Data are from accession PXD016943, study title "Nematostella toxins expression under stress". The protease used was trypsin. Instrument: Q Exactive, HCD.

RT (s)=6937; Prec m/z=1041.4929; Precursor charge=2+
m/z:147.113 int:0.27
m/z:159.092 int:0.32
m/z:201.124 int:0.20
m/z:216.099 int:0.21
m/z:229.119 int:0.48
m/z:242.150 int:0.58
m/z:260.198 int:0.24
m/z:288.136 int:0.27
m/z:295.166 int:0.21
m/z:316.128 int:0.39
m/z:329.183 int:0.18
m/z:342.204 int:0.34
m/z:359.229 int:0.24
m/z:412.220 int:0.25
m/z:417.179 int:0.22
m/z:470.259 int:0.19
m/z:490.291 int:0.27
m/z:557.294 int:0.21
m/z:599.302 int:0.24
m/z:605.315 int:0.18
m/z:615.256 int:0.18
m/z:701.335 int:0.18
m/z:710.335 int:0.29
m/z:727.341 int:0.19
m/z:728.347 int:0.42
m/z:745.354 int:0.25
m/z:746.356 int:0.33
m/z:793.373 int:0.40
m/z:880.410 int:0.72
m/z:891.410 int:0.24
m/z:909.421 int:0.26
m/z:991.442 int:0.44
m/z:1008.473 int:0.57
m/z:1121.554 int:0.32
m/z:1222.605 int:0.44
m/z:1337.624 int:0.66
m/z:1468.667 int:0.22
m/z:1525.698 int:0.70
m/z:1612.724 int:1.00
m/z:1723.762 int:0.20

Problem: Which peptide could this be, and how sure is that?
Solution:
#1 LDIQSGMDTIQSGMDTELK (confidence 99%)

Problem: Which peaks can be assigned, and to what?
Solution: 147.11 = y1 | 201.12 = a2 | 216.10 = int(QS) | 229.12 = b2 | 242.15 = int(IQ) | 260.20 = y2 | 329.18 = int(IQS) | 342.20 = b3 | 470.26 = b4 | 490.29 = y4 | 557.29 = b5 | 605.32 = y5 | 727.34 = b7-18 | 745.35 = b7 | 793.37 = y7 | 880.41 = y8 | 991.44 = y9-17 | 1008.47 = y9 | 1121.55 = y10 | 1222.61 = y11 | 1337.62 = y12 | 1468.67 = y13 | 1525.70 = y14 | 1612.72 = y15 | 1723.76 = y16-17

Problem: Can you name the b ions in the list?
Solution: b2, b3, b4, b5 and b7.

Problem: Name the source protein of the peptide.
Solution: Uncharacterized protein (NEMVEDRAFT_v1g238827, A7RJX0), residues 155 to 173.